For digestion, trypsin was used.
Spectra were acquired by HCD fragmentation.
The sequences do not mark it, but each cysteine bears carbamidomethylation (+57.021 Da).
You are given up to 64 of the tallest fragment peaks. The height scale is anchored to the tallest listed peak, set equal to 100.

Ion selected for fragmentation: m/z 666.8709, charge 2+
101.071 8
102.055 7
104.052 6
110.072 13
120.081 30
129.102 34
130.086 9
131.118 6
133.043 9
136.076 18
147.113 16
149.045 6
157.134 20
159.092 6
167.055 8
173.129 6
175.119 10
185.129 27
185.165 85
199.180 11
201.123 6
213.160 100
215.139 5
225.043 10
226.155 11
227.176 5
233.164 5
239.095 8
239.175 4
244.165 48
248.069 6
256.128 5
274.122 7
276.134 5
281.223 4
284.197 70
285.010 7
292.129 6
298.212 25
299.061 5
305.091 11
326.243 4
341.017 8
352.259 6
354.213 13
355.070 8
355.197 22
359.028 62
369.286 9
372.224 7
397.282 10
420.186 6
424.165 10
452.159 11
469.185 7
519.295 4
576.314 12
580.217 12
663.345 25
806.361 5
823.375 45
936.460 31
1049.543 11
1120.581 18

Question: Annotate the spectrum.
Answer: 147.113 = y1+; 244.165 = y2+; 372.224 = y3+; 519.295 = y4+; 576.314 = y5+; 663.345 = y6+; 823.375 = y7+; 936.460 = y8+; 1049.543 = y9+; 1120.581 = y10+; 213.160 = b2+; 284.197 = b3+; 397.282 = b4+; 129.102 = y1-H2O+; 130.086 = y1-NH3+; 226.155 = y2-H2O+; 354.213 = y3-H2O+; 355.197 = y3-NH3+; 185.165 = a2+; 369.286 = a4+; 157.134 = int. LA-CO; 185.129 = int. LA; 199.180 = int. LL-CO; 227.176 = int. LL; 248.069 = int. CS; 274.122 = int. LC; 276.134 = int. FQ; 292.129 = int. SGF; 298.212 = int. LAL; 305.091 = int. CSG; 420.186 = int. SGFQ; 452.159 = int. CSGF; 101.071 = imm(Q); 120.081 = imm(F); 133.043 = imm(C(cam))

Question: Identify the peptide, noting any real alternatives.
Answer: VLALLCSGFQPK, 99%

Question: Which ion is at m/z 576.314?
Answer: m/z 576.314 is assigned as y5+, that is, the last 5 residues (GFQPK), charge 1+.

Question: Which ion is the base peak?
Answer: The identity of the m/z 213.160 peak is b2+: the first 2 residues (VL), charge 1+.